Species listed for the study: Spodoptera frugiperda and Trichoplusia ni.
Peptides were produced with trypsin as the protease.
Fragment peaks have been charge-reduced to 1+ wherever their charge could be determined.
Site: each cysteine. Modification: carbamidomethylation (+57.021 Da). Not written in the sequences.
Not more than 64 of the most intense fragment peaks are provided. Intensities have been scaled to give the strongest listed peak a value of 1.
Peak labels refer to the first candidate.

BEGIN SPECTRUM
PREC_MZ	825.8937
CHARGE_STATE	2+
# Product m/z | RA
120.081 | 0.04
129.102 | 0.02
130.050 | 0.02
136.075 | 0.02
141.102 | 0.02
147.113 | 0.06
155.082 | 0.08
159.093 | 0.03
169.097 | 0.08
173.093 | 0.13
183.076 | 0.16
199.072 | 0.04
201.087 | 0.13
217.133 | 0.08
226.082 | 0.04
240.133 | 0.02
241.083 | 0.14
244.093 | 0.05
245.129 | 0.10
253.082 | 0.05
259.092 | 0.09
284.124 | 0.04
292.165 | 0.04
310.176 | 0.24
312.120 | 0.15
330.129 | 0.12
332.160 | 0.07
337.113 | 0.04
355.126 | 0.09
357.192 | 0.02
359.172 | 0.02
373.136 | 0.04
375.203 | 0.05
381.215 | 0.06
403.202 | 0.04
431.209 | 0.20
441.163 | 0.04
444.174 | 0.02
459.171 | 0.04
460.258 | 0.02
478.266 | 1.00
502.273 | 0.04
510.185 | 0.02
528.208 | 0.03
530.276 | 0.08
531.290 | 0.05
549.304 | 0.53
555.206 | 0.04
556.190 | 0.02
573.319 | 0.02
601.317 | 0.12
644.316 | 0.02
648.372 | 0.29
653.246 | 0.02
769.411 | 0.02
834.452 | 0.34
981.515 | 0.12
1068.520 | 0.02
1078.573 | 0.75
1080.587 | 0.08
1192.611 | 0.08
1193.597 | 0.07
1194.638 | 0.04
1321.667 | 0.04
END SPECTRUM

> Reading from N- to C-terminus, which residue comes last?
K (lysine).

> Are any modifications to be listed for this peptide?
Modifications to report: none.

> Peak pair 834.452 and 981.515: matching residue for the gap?
The peaks are 147.063 apart, matching phenylalanine (F) with residue mass 147.068.

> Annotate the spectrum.
147.11 (y1 +K); 310.18 (y2 +Y); 381.22 (y3 +A); 478.27 (y4 +P); 549.30 (y5 +A); 648.37 (y6 +V); 834.45 (y7 +W); 981.52 (y8 +F); 1078.57 (y9 +P); 1192.61 (y10 +N); 1321.67 (y11 +E); 201.09 (b2 +EA); 330.13 (b3 +E); 459.17 (b4 +E); 129.10 (y1-H2O); 292.17 (y2-H2O); 460.26 (y4-H2O); 183.08 (b2-H2O); 312.12 (b3-H2O); 441.16 (b4-H2O); 555.21 (b5-H2O); 556.19 (b5-NH3); 653.25 (b6-NH3); 173.09 (a2); 141.10 (int(AP-CO)); 169.10 (int(AP)); 217.13 (int(PF-CO)); 226.08 (int(EN-H2O)); 240.13 (int(APA)); 241.08 (int(EE-H2O)); 244.09 (int(EN)); 245.13 (int(PF)); 259.09 (int(EE)); 332.16 (int(PAY)); 355.13 (int(EEN-H2O)); 357.19 (int(WVA)); 359.17 (int(NPF)); 373.14 (int(EEN)); 431.21 (int(PFW)); 444.17 (int(AEEN)); 530.28 (int(PFWV)); 601.32 (int(PFWVA)); 120.08 (Imm-F); 136.08 (Imm-Y); 159.09 (Imm-W)

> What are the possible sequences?
EAEENPFWVAPAYK
Posterior probability: 99%
Other possibilities: none

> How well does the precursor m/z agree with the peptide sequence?
With a calculated m/z of 825.8936, the error comes to +0.2 ppm.

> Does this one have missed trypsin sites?
No.

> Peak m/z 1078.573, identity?
The peak at m/z 1078.573 is y9: the last 9 residues (PFWVAPAYK), charge 1+.